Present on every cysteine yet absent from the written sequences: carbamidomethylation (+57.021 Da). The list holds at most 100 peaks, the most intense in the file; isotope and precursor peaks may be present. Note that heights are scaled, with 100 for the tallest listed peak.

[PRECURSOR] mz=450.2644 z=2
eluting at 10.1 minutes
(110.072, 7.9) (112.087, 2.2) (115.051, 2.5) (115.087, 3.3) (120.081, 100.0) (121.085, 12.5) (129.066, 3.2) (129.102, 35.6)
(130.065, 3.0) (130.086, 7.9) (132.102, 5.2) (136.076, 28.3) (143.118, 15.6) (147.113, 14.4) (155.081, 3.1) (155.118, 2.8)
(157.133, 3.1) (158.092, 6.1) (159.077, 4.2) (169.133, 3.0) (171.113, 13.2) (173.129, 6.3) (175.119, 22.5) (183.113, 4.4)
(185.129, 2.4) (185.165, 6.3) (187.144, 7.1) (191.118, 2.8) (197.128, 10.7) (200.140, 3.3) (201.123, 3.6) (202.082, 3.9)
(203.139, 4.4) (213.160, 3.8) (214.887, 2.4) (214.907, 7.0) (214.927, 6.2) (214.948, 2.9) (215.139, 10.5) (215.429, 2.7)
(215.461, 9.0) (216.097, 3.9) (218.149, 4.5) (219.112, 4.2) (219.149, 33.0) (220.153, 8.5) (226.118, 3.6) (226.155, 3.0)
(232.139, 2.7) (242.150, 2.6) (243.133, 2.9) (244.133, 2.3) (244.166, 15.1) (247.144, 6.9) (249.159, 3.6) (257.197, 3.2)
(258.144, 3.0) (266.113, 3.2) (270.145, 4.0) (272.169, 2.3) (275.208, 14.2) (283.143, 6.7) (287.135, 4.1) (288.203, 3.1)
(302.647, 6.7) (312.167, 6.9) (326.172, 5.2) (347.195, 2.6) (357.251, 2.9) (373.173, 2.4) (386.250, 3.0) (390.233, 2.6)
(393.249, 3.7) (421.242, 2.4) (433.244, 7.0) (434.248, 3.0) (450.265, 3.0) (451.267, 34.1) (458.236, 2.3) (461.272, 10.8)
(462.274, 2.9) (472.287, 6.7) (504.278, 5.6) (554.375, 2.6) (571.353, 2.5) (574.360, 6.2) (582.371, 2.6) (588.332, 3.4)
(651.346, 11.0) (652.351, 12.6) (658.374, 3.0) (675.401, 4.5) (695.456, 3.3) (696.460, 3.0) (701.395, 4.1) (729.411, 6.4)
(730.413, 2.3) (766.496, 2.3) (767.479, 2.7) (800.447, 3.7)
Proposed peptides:
1. VAASVDLPK: 0.90
Mods: none | Elemental formula: C40H70N10O13 | Theoretical neutral mass: 898.5124 Da | Mass error: +2.1 ppm | Bonds covered: 7 of 8 | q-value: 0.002 | From protein: Ubiquitin carboxyl-terminal hydrolase (LOC100833268, A0A2K2D715) | Location: 812-820 | Taxon: Brachypodium distachyon | Measured neutral mass: 898.514 Da
Fragment matches: 147.113 [y1], 244.166 [y2], 357.251 [y3], 571.353 [y5], 658.374 [y6], 729.411 [y7], 800.447 [y8], 171.113 [b2], 242.150 [b3], 129.102 [y1-H2O], 130.086 [y1-NH3], 226.155 [y2-H2O], 143.118 [a2], 450.265 [precursor++], 730.413 [y7 isotope]

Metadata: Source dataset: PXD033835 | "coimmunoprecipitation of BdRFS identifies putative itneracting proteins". Derived from Brachypodium distachyon. Recorded for this sample: material: leaf; health: healthy; extract: co-immunoprecipitation eluate, in-gel trypsin digest. The protease here was trypsin. Tandem mass spectra were obtained on Q Exactive HF by means of HCD fragmentation.